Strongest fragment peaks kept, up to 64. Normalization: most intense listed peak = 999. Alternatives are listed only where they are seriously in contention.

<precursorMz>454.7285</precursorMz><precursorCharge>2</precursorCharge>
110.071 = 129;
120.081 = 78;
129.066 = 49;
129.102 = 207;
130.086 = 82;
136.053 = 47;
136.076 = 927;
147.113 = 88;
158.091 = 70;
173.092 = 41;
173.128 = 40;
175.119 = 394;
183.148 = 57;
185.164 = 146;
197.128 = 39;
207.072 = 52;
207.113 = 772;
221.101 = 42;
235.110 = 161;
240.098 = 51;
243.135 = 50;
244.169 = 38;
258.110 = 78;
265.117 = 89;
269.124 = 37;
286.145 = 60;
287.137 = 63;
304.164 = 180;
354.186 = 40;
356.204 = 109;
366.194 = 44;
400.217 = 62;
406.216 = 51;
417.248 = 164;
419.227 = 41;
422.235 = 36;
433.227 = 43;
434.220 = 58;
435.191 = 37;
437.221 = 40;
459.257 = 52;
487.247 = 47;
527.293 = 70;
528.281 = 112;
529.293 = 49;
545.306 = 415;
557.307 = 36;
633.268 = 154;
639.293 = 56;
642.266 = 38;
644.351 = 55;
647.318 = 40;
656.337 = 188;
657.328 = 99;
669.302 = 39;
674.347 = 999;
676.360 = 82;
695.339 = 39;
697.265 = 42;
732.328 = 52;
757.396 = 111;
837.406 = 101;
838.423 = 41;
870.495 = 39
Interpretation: AYEQLER (99%)
Modified residues: none
Elemental formula: C39H61N11O14
Precursor mass error: +2.8 ppm
Explained intensity: 64%
Backbone bonds with an ion: 6 of 6
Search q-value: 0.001
Precursor neutral mass: 907.442 Da
Residues the ladder does not order: none
Ion assignments:
110.071 = 129 = n/a;
120.081 = 78 = n/a;
129.066 = 49 = n/a;
129.102 = 207 = n/a;
130.086 = 82 = n/a;
136.053 = 47 = n/a;
136.076 = 927 = immonium Y;
147.113 = 88 = n/a;
158.091 = 70 = y1-NH3+;
173.092 = 41 = n/a;
173.128 = 40 = n/a;
175.119 = 394 = y1+;
183.148 = 57 = n/a;
185.164 = 146 = n/a;
197.128 = 39 = n/a;
207.072 = 52 = n/a;
207.113 = 772 = a2+;
221.101 = 42 = n/a;
235.110 = 161 = b2+;
240.098 = 51 = int EQ-H2O;
243.135 = 50 = int LE;
244.169 = 38 = n/a;
258.110 = 78 = int EQ;
265.117 = 89 = n/a;
269.124 = 37 = n/a;
286.145 = 60 = n/a;
287.137 = 63 = y2-NH3+;
304.164 = 180 = y2+;
354.186 = 40 = n/a;
356.204 = 109 = n/a;
366.194 = 44 = n/a;
400.217 = 62 = y3-NH3+;
406.216 = 51 = n/a;
417.248 = 164 = y3+;
419.227 = 41 = n/a;
422.235 = 36 = n/a;
433.227 = 43 = n/a;
434.220 = 58 = n/a;
435.191 = 37 = n/a;
437.221 = 40 = n/a;
459.257 = 52 = n/a;
487.247 = 47 = n/a;
527.293 = 70 = y4-H2O+;
528.281 = 112 = y4-NH3+;
529.293 = 49 = n/a;
545.306 = 415 = y4+;
557.307 = 36 = n/a;
633.268 = 154 = n/a;
639.293 = 56 = n/a;
642.266 = 38 = n/a;
644.351 = 55 = n/a;
647.318 = 40 = n/a;
656.337 = 188 = y5-H2O+;
657.328 = 99 = y5-NH3+;
669.302 = 39 = n/a;
674.347 = 999 = y5+;
676.360 = 82 = n/a;
695.339 = 39 = n/a;
697.265 = 42 = n/a;
732.328 = 52 = n/a;
757.396 = 111 = n/a;
837.406 = 101 = y6+;
838.423 = 41 = n/a;
870.495 = 39 = n/a

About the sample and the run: Sample conditions: organism: Paraescarpia echinospica with endosymbiont; material: trophosome; setting: deep-sea cold seep. Peptides were generated by digestion with trypsin. For these measurements the instrument was LTQ Orbitrap.